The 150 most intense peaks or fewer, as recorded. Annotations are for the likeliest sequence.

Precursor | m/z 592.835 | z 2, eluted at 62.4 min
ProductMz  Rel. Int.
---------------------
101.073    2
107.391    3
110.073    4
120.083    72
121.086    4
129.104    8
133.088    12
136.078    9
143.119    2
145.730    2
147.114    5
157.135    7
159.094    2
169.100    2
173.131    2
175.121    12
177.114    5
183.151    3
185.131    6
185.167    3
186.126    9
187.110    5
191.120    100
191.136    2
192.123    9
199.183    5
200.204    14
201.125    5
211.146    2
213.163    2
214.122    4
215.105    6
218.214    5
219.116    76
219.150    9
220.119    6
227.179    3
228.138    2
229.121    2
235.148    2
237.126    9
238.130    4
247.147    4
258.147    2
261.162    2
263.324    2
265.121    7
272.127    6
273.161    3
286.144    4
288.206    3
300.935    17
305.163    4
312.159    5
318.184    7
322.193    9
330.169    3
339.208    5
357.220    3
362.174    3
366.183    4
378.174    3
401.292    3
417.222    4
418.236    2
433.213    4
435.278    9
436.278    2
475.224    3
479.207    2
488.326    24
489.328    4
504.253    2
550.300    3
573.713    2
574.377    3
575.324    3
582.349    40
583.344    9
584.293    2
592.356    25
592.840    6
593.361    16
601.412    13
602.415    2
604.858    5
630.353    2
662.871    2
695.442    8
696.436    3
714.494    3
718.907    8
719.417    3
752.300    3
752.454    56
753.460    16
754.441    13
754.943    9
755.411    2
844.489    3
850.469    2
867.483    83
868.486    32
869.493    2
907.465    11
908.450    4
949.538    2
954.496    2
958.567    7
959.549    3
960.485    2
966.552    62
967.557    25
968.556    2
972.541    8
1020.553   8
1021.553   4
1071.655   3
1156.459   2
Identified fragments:
- 175.121: y1 +R
- 322.193: y2 +F
- 435.278: y3 +I
- 582.349: y4 +F
- 752.454: y6 +GI
- 867.483: y7 +D
- 966.552: y8 +V
- 219.116: b2 +AF
- 318.184: b3 +V
- 433.213: b4 +D
- 305.163: y2-NH3
- 191.120: a2
- 187.110: int(VD-CO)
- 215.105: int(VD)
- 219.150: int(FV-CO)
- 247.147: int(FV)
- 261.162: int(IF)
- 272.127: int(VDG)
- 286.144: int(DGI)
- 362.174: int(FVD)
- 120.083: imm F
- 121.086: imm F 13C
- 192.123: a2 13C
- 220.119: b2 13C
- 436.278: y3 13C
- 753.460: y6 13C
- 868.486: y7 13C
- 869.493: y7 13C2
- 967.557: y8 13C
- 968.556: y8 13C2
Ranked matches:
1) AFVDGIFIFR (confidence 99%)
Molecular formula: C59H85N13O13; Theoretical neutral mass: 1183.6390 Da; Bonds covered: 7 of 9; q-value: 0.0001; Measured neutral mass: 1183.655 Da

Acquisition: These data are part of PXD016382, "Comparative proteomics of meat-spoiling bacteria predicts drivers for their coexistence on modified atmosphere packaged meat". Experimental condition: material: bacterial cells; medium: meat simulation medium; time: exponential growth phase. enzyme=trypsin. Note that the data were acquired on Q Exactive HF-X with HCD fragmentation.